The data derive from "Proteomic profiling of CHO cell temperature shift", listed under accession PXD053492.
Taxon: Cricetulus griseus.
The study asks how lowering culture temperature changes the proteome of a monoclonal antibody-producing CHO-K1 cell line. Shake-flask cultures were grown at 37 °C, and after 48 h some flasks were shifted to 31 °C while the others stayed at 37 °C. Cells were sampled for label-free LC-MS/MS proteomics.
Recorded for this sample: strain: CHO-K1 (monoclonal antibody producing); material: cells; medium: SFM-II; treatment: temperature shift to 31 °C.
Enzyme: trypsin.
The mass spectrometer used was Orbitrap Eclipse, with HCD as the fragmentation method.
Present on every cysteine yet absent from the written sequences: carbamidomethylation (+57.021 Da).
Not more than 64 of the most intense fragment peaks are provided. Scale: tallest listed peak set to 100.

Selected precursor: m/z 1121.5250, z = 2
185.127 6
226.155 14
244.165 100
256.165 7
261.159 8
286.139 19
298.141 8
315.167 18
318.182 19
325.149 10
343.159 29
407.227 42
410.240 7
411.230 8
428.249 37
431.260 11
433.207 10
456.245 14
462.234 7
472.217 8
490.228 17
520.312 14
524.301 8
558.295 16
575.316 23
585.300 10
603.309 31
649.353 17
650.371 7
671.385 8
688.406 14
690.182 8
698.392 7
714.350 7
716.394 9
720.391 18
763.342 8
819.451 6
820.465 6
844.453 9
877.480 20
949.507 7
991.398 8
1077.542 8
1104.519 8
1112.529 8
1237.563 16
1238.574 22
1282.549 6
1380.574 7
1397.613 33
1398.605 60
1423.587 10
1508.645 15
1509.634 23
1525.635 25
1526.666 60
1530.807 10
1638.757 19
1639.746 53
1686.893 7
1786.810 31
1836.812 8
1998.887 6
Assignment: LGDGLFLQ[Deamidated]CCEEVAELYPK (likely); else LGDGLFLQCCEEVAELYPK selected as M+1 (unlikely)
The extra dalton could be deamidation or an isotope peak.
Interpreted peaks, assuming the first: y(2) (244.165); y(3) (407.227); y(4) (520.312); y(5) (649.353); y(6) (720.391); y(7) (819.451); y(9) (1077.542); y(10) (1237.563); y(11) (1397.613); y(12) (1526.666); y(13) (1639.746); y(14) (1786.810); b(3) (286.139); b(4) (343.159); b(5) (456.245); b(6) (603.309); b(7) (716.394); b(12) (1423.587); b(17) (1998.887); y(2)-H2O (226.155); y(11)-NH3 (1380.574); y(12)-H2O (1508.645); y(12)-NH3 (1509.634); b(4)-H2O (325.149); b(6)-H2O (585.300); b(7)-H2O (698.392); a(4) (315.167); a(5) (428.249); a(6) (575.316); a(7) (688.406); parent-H2O^2 (1112.529); int LF (261.159); int GLF (318.182); int DGLF (433.207); y(10) isotope (1238.574)